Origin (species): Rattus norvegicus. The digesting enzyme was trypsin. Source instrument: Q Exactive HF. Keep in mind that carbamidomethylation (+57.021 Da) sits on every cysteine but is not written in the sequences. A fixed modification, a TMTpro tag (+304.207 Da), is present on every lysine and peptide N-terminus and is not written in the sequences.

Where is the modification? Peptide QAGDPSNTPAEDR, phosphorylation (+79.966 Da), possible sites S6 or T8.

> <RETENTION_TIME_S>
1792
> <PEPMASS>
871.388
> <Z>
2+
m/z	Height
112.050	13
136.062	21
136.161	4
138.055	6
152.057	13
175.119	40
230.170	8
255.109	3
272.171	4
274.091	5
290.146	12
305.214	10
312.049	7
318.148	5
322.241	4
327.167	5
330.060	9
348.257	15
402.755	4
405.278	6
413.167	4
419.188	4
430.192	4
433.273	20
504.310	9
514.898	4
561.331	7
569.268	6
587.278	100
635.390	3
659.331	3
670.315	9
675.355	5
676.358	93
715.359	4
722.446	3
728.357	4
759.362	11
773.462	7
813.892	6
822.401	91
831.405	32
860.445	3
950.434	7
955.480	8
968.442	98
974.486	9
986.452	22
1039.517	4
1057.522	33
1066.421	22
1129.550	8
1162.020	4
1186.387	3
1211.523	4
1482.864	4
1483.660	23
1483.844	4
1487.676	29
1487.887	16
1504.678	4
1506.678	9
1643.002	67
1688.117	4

Compatible with b6 at 860.445 and b7 at 974.486: T8. Not compatible: S6. The answer is T8, corresponding to QAGDPSNT[Phospho]PAEDR.

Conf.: almost certain
Fragment ions: y5 at 587.278 | y9-H3PO4 at 968.442 | b4 at 676.358 | p-H3PO4++ at 822.401 | y1 at 175.119 | b8-H3PO4 at 1057.522 | y9 at 1066.421 | b1 at 433.273 | y2 at 290.146 | whole tag at 305.214 | b2 at 504.310 | b7 at 974.486 | y6-H3PO4 at 670.315 | b3 at 561.331 | y5-H2O at 569.268 | a1 at 405.278 | PAED internal at 413.167 | y12-H3PO4 at 1211.523 | y3 at 419.188 | b6 at 860.445 | b4-NH3 at 659.331